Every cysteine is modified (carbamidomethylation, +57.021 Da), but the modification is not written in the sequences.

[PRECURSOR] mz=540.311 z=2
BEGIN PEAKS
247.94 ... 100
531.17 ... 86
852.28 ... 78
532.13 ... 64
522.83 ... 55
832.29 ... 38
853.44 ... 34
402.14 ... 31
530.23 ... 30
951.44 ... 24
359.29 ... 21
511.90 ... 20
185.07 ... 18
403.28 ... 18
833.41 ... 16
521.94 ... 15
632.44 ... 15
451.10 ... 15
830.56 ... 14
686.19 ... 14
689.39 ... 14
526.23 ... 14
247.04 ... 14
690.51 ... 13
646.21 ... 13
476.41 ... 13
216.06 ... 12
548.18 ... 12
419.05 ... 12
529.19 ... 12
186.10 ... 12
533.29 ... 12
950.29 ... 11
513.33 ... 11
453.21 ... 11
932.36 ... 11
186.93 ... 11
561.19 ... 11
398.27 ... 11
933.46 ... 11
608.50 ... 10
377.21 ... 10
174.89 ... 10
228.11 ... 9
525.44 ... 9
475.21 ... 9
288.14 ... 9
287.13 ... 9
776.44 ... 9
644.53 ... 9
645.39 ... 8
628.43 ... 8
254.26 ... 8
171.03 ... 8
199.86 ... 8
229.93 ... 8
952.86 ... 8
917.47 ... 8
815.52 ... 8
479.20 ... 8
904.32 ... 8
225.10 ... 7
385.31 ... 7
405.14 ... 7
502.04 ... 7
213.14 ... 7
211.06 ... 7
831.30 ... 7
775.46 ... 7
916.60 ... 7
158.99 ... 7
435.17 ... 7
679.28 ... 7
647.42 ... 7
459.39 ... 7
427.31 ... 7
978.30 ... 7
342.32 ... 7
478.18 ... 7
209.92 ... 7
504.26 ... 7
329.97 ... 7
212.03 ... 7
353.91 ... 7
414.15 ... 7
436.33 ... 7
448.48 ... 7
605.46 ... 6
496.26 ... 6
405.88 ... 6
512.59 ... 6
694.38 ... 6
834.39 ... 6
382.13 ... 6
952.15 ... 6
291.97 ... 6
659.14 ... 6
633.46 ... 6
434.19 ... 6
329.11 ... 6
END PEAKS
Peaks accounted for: 247.94 -> y2 +TK, 377.21 -> y3 +E, 561.19 -> y5 +LA, 689.39 -> y6 +Q, 852.28 -> y7 +Y, 951.44 -> y8 +V, 476.41 -> y8²⁺, 228.11 -> b2 +KV, 632.44 -> b5 +YQL, 832.29 -> b7 +AE, 209.92 -> b2-H2O, 211.06 -> b2-NH3, 686.19 -> b6-NH3, 531.17 -> prec-H2O²⁺, 633.46 -> b5 13C, 833.41 -> b7 13C, 853.44 -> y7 13C
First choice: KVYQLAETK [0.99]
PTMs: none
Share of listed intensity explained: 35%
Bonds covered: 7 of 8
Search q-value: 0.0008
From protein: Uncharacterized protein YaiW (yaiW, P77562)
Residues whose order the peaks leave open: T8-K9

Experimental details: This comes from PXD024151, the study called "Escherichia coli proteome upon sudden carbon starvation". Sampled organism(s): Escherichia coli. Sample conditions: material: cells. Enzyme used for proteolysis: trypsin. Instrument and fragmentation method: LTQ Orbitrap Elite, CID. The fragment scans are low resolution (about ±0.5 m/z).